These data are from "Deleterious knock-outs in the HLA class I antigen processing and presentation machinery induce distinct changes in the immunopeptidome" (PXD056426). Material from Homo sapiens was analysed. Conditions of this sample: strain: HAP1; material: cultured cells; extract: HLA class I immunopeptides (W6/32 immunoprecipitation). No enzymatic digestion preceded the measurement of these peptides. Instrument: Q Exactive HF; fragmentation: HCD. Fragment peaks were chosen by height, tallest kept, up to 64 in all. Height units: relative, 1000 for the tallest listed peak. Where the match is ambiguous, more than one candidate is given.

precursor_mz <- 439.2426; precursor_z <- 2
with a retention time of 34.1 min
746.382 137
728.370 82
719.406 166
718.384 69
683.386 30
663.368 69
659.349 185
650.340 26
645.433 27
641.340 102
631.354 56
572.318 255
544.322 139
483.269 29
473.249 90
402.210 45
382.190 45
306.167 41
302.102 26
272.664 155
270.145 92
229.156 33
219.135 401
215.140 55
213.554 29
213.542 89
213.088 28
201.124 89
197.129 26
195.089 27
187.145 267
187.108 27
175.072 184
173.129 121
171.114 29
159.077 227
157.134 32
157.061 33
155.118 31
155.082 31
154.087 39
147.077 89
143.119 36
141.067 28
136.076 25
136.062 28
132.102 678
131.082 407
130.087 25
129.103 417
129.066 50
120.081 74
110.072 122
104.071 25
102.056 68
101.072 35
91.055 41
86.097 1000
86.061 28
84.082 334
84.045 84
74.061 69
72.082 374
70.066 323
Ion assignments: 132.102 y1 +L | 219.135 y2 +S | 306.167 y3 +S | 719.406 y7 | 159.077 b2 +SA | 402.210 b4 +SR | 473.249 b5 +A | 572.318 b6 +V | 659.349 b7 +S | 746.382 b8 +S | 201.124 y2-H2O | 141.067 b2-H2O | 641.340 b7-H2O | 728.370 b8-H2O | 131.082 a2 | 544.322 a6 | 631.354 a7 | 718.384 a8 | 143.119 internal AV-CO | 147.077 internal SS-CO | 157.061 internal SS-H2O | 171.114 internal AV | 175.072 internal SS | 187.108 internal VS | 72.082 Imm-V | 86.097 Imm-L/I
Top hit: SASRAVSSL (prob. 99%)
PTMs: none | Precursor mass error: +4.7 ppm | Backbone bonds with an ion: 6 of 8 | Precursor neutral mass: 876.471 Da